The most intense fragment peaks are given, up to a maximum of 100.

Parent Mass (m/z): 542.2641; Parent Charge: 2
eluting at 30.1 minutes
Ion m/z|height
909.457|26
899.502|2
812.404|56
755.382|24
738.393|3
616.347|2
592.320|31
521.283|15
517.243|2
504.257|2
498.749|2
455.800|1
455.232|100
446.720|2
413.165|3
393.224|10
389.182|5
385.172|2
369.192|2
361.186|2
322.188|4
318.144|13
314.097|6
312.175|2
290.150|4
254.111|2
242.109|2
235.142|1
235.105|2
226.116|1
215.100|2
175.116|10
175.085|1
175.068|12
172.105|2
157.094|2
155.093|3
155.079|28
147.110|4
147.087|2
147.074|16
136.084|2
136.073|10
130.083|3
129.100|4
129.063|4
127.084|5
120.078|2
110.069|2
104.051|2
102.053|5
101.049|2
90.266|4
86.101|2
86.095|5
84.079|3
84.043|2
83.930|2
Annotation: 175.116 is y1; 322.188 is y2; 393.224 is y3; 521.283 is y4; 592.320 is y5; 755.382 is y6; 812.404 is y7; 909.457 is y8; 455.232 is y8++; 498.749 is y9++; 175.068 is b2; 504.257 is y4-NH3; 446.720 is y8-NH3++; 254.111 is b3-H2O; 235.105 is internal-YA; 318.144 is internal-PGY; 389.182 is internal-PGYA; 517.243 is internal-PGYAQ; 84.043 is imm(Q-NH3); 120.078 is imm(F)
Rank 1: SSPGYAQAFR 99%
Modified residues: none
Calculated mass: 1082.5145 Da
Mass error: -0.8 ppm
Share of listed intensity explained: 68%
Bonds covered: 9 of 9
From protein: 3-methylmercaptopropionyl-CoA dehydrogenase (Pden_0434, A1AZ54)
Measured neutral mass: 1082.514 Da

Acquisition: Derived from Paracoccus denitrificans SD1. Recorded for this sample: material: cells. The protease used was trypsin. Fragment spectra were generated by HCD and measured on Orbitrap Exploris 480.